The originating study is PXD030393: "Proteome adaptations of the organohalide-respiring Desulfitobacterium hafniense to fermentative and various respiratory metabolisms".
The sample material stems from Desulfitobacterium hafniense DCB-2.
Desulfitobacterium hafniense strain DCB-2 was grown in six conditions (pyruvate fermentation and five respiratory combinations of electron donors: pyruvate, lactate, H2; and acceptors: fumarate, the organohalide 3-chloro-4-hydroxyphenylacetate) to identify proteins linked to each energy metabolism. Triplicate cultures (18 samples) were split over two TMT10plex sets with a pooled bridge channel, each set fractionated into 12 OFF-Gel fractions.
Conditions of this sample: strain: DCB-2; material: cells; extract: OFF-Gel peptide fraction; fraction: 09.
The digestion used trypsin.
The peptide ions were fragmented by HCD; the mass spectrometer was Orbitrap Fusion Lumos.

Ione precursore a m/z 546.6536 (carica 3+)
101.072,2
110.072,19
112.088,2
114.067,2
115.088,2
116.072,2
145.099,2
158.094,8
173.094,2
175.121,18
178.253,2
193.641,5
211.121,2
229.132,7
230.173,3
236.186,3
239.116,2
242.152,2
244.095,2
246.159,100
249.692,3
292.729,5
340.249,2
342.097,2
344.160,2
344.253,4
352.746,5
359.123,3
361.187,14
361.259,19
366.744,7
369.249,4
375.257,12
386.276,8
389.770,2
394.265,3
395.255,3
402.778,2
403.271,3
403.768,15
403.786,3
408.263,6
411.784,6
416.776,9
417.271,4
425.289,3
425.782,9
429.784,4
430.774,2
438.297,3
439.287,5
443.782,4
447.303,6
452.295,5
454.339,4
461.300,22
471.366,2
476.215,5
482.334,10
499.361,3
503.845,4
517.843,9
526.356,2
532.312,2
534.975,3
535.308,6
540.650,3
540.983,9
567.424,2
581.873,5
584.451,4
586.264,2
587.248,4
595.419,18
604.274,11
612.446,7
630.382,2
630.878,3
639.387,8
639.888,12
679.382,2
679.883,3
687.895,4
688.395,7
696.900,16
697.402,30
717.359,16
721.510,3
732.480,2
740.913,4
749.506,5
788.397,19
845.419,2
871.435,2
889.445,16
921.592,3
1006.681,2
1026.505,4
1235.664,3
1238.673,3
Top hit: [+229.1629]-RIIHTALQDDAR (99%)
Modifications: a TMT 6/10/11-plex tag on the N-terminus
Molecular formula: C67[13C]4H121N22[15N]O21
Error: +10.8 ppm
Share of listed intensity explained: 70%
Bonds covered: 11 of 11
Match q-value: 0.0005
Protein's organism: Desulfitobacterium hafniense
Observed mass: 1636.939 Da
Fragment assignments: 246.159 (y2+), 461.300 (b6++), 788.397 (y7+), 110.072 (Imm-H), 595.419 (b3-NH3+), 175.121 (y1+), 889.445 (y8+), 696.900 (b10++), 717.359 (y6+), 361.187 (y3+), 639.888 (b9++ iso1), 375.257 (b4++), 604.274 (y5+), 482.334 (b2-NH3+), 416.776 (b5-H2O++), 540.983 (parent-NH3+++), 517.843 (b7++), 425.782 (b5++), 639.387 (b9++), 158.094 (y1-NH3+), 386.276 (b1+), 229.132 (y2-NH3+), 612.446 (b3+), 366.744 (b4-NH3++), 193.641 (b1++), 452.295 (b6-H2O++), 581.873 (b8++), 749.506 (b4+), 476.215 (y4+), 417.271 (b5-NH3++), 1026.505 (y9+), 584.451 (a3+), 687.895 (b10-H2O++), 587.248 (y5-NH3+), 630.878 (b9-NH3++), 359.123 (int. QDD), 540.650 (parent-H2O+++), 499.361 (b2+), 230.173 (intact tag), 721.510 (a4+), 921.592 (b6+), 173.094 (int. TA), 242.152 (int. LQ), 471.366 (a2+), 239.116 (int. HT), 211.121 (int. HT-CO), 732.480 (b4-NH3+), 112.088 (Imm-R-NH3), 145.099 (int. TA-CO), 244.095 (int. QD), 871.435 (y8-H2O+), 586.264 (y5-H2O+), 101.072 (Imm-Q), 344.160 (y3-NH3+), 630.382 (b9-H2O++)